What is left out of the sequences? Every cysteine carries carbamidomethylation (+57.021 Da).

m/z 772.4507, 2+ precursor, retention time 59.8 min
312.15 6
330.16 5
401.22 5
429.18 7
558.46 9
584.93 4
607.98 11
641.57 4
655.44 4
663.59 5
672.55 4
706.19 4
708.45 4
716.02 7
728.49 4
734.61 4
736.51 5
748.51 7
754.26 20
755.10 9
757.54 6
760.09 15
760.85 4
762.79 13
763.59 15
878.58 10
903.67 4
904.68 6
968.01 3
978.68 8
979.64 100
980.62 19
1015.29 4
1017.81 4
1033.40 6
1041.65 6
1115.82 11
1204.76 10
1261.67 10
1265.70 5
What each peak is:
312.15,b3-H2O
330.16,b3
401.22,a4
429.18,b4
558.46,y10++
607.98,y11++
655.44,y6
672.55,y12++
716.02,y13++
757.54,b7-H2O
763.59,precursor-H2O++
979.64,y9
980.62,y9 M+1
1115.82,y10
Ranked matches:
#1 LSEVK[+8.0142]PLNIAQASR[+10.0083] - 0.90
Precursor error: +1.3 ppm; Share of listed intensity explained: 54%; Organism: Staphylococcus aureus

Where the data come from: The analysed material came from Staphylococcus aureus subsp. aureus str. Newman. The protein sample was treated with trypsin for digestion. Method used for fragmentation: CID. MS2 resolution: low (0.5 m/z tolerance).